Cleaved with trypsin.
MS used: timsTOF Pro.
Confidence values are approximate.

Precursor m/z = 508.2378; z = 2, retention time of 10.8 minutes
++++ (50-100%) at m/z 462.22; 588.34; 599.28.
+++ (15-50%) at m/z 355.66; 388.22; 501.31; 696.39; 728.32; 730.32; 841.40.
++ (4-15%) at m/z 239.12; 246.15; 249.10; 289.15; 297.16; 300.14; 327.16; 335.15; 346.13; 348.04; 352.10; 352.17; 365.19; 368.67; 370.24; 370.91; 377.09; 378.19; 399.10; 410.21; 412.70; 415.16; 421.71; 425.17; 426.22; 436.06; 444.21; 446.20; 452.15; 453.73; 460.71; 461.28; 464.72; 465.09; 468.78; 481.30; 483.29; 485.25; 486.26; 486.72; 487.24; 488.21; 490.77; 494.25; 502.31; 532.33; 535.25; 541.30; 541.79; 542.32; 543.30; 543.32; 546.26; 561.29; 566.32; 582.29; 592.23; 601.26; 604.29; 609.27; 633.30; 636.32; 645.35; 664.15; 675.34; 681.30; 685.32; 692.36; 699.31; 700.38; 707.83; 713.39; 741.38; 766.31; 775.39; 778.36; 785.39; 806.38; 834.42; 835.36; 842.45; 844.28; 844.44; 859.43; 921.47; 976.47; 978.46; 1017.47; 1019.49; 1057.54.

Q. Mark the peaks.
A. y(2) 246.15, y(4) 462.22, y(5) 599.28, y(5)^2+ 300.14, y(6) 728.32, y(7) 841.40, y(8)^2+ 464.72, y(4)-H2O 444.21, y(6)-H2O^2+ 355.66

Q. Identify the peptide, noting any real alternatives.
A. SSLEHESAR
Confidence in the match: 99%

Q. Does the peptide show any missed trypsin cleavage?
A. No.

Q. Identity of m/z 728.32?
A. It is y(6) at m/z 728.32: the last 6 residues (EHESAR), charge 1+.

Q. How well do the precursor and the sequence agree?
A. Theory gives m/z 508.2438; the error is then -11.8 ppm.